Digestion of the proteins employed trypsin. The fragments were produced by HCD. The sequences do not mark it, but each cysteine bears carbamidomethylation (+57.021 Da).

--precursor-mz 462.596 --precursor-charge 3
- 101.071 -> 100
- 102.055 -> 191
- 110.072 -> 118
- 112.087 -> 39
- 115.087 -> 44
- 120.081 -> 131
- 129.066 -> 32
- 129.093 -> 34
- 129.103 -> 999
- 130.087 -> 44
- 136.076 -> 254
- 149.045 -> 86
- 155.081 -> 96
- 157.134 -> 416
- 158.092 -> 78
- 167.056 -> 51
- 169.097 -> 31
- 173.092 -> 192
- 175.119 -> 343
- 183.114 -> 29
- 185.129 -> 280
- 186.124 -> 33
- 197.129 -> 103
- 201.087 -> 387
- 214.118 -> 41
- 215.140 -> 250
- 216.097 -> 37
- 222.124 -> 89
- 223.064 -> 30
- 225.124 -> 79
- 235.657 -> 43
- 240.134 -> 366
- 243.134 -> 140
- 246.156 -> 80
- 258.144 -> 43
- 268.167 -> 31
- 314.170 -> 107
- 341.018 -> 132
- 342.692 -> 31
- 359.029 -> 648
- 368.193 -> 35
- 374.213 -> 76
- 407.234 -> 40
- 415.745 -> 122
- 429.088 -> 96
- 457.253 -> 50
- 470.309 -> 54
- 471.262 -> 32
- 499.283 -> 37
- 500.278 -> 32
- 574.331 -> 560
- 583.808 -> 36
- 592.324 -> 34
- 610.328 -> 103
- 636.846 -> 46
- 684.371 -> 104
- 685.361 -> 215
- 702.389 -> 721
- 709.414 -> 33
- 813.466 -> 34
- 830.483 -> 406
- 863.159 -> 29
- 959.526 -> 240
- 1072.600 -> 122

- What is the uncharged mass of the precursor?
  1384.766 Da, i.e. (m/z − 1.00728) × 3.

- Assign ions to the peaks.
  y1 +R at 175.119 | y2 +A at 246.156 | y3 +Q at 374.213 | y5 +LS at 574.331 | y6 +Q at 702.389 | y7 +K at 830.483 | y7^2 at 415.745 | y8 +E at 959.526 | y9 +L at 1072.600 | y11^2 +AE at 636.846 | b2 +IA at 185.129 | b3 +E at 314.170 | y1-NH3 at 158.092 | y4-H2O^2 at 222.124 | y6-NH3 at 685.361 | y6-H2O^2 at 342.692 | y7-NH3^2 at 407.234 | y8-H2O^2 at 471.262 | y10-H2O^2 at 592.324 | a2 at 157.134 | int(AE-CO) at 173.092 | int(AE) at 201.087 | int(EL-CO) at 215.140 | int(SQ) at 216.097 | int(EL-H2O) at 225.124 | int(EK-H2O) at 240.134 | int(EL) at 243.134 | int(EK) at 258.144 | int(LEKQ) at 499.283 | immonium Q at 101.071 | immonium E at 102.055 | immonium R-NH3 at 112.087

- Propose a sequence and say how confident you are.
  IAELEKQLSQAR
Confidence: 99%

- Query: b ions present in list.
  b2 and b3.

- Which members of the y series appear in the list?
  y1, y2, y3, y5, y6, y7, y8, y9 and y11.

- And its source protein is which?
  Formin-like protein 1 (FMNL1, O95466), residues 426 to 437.

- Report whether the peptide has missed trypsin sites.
  1 missed: after K6.